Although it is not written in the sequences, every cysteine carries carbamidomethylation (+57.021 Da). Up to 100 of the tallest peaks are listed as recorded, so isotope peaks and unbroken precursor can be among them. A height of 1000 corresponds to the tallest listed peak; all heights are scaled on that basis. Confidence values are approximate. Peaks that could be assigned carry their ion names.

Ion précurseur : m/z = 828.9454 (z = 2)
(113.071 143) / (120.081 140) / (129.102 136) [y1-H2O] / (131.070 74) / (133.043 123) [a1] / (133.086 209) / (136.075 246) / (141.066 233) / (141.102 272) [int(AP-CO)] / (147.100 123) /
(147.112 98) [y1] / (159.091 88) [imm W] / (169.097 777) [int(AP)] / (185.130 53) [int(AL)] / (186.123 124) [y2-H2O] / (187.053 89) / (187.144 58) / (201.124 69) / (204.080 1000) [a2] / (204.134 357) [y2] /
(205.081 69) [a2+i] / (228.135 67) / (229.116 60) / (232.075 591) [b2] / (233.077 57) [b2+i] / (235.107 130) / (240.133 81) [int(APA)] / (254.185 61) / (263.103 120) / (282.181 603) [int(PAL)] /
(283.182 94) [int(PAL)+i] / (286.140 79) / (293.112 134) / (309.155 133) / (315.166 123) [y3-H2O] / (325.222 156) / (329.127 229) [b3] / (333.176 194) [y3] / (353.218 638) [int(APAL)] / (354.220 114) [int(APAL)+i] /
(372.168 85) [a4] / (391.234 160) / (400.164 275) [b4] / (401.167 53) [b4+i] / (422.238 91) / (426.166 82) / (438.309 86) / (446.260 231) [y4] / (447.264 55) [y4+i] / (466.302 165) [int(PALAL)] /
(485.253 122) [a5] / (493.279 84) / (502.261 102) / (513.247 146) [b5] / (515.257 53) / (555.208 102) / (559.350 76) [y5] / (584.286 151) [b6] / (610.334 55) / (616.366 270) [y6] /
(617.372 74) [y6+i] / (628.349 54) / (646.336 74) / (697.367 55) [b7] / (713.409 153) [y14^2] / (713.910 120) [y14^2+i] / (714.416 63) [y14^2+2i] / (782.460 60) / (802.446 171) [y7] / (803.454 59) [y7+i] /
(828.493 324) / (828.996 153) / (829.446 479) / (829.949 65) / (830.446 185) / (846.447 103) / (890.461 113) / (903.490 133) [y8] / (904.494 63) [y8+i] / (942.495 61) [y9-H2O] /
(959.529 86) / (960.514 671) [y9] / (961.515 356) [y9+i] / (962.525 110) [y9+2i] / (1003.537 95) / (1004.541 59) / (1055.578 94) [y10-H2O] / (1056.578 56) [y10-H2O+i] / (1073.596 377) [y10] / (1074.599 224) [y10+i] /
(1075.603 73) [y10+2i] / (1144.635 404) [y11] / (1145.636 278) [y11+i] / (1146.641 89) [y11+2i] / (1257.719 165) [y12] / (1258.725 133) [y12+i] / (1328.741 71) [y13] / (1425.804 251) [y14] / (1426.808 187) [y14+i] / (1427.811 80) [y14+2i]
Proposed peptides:
  CAPALALGTWGLLEGK	99%
Intensity explained: 71%
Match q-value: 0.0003
Protein match: Protein DJ-1 homolog A (DJ1A, Q9FPF0)
Protein's organism: Arabidopsis thaliana
Stretches of unproven order: C1-A2

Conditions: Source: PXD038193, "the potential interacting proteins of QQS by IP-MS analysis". Taxon: Arabidopsis thaliana. Sample details: material: anthers; time: flower stage 12-15; genotype: wild type; extract: anti-FLAG immunoprecipitation. Digestion protease: trypsin. Instrument: LTQ; fragmentation: HCD.